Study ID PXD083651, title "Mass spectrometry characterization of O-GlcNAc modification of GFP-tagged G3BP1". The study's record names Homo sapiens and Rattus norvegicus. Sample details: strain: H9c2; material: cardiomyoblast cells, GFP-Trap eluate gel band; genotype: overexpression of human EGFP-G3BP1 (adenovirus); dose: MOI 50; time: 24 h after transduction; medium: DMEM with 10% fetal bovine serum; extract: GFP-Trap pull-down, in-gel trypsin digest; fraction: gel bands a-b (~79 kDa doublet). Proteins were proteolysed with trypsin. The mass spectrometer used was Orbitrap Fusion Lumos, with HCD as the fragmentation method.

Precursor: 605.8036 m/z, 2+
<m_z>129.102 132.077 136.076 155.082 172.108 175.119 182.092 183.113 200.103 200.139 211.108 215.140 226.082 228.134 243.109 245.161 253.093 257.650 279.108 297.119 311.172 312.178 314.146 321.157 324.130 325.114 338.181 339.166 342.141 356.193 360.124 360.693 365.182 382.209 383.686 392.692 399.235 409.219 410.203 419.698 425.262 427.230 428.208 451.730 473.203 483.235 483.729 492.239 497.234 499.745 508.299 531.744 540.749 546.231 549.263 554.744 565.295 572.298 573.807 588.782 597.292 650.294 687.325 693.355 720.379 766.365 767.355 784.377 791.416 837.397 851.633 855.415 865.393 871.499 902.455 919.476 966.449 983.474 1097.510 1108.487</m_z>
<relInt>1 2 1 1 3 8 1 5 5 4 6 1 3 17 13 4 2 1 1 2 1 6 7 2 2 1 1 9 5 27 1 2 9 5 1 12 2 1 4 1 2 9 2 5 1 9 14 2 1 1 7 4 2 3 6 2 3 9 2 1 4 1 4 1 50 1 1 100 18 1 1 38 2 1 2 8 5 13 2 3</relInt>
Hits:
* LNQAPDM(+15.99)LHR [0.99]
Mass error: +0.2 ppm
Bonds covered: 9 of 9
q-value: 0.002
Precursor neutral mass: 1209.593 Da
Specificity: one end was not made by the enzyme
Peak annotations: 784.38 is y6, 720.38 is y6-64, 855.42 is y7, 356.19 is b3, 791.42 is y7-64, 228.13 is b2, 483.73 is y8-17(2+), 983.47 is y8, 243.11 is int(NQ), 392.69 is y6(2+), 427.23 is b4, 339.17 is b3-17, 483.24 is y8-18(2+), 572.30 is y4, 175.12 is y1, 919.48 is y8-64, 314.15 is int(NQA), 508.30 is y4-64, 211.11 is b2-17, 312.18 is y2, 549.26 is y9(2+), 966.45 is y8-17, 200.10 is int(QA), 597.29 is prec-17(2+), 410.20 is b4-17, 687.33 is y5, 200.14 is a2, 172.11 is int(QA-28), 360.69 is y6-64(2+), 425.26 is y3, 573.81 is prec-64(2+), 1097.51 is y9, 492.24 is y8(2+), 540.75 is y9-17(2+), 399.24 is a4, 428.21 is y7(2+), 766.37 is y6-18, 383.69 is y6-18(2+), 338.18 is b3-18, 360.12 is int(PDM(+15.99)), 767.36 is y6-17, 419.70 is y7-17(2+), 837.40 is y7-18, 473.20 is int(PDM(+15.99)L), 409.22 is b4-18